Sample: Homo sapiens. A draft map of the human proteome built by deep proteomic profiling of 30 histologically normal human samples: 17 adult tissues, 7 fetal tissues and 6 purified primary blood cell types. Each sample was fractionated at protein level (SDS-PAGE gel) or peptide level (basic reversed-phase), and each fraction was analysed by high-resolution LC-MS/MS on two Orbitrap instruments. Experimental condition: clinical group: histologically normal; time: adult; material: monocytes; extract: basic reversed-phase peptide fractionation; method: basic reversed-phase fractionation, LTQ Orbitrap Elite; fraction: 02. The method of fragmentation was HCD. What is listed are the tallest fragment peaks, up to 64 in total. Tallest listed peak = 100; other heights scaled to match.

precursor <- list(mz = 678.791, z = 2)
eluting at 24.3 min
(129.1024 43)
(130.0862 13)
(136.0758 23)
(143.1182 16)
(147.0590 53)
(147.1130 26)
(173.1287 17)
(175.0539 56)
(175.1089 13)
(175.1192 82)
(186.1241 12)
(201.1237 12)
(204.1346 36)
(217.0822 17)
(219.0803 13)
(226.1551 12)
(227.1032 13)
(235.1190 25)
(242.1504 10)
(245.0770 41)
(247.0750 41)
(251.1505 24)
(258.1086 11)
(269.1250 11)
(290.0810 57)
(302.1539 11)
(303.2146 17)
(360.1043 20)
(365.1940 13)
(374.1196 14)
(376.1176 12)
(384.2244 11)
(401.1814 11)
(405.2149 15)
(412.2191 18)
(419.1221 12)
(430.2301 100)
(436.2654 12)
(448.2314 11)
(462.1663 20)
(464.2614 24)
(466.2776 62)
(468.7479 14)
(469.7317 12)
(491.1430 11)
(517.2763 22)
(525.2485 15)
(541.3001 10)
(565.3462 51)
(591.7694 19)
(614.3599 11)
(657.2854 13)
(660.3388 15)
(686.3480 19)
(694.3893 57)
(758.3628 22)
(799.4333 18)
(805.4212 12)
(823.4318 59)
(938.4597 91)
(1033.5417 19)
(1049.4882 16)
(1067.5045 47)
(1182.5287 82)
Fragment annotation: 175.1192 [y1]; 303.2146 [y2]; 466.2776 [y3]; 565.3462 [y4]; 694.3893 [y5]; 823.4318 [y6]; 412.2191 [y6^2]; 938.4597 [y7]; 469.7317 [y7^2]; 1067.5045 [y8]; 1182.5287 [y9]; 591.7694 [y9^2]; 175.0539 [b1]; 290.0810 [b2]; 419.1221 [b3]; 805.4212 [y6-H2O]; 1049.4882 [y8-H2O]; 525.2485 [y8-H2O^2]; 147.0590 [a1]; 217.0822 [DE-CO internal]; 245.0770 [DE internal]; 360.1043 [DED internal]; 374.1196 [EDE internal]; 136.0758 [imm. Y]
Proposed sequence: (+43.01)-MDEDEEVYKR
How sure: almost certain
Mods: carbamylation on the N-terminus
Molecular formula: C55H85N15O23S
Calculated mass: 1355.5663 Da
Explained intensity: 55%
Precursor neutral mass: 1355.567 Da
Order taken from the database: none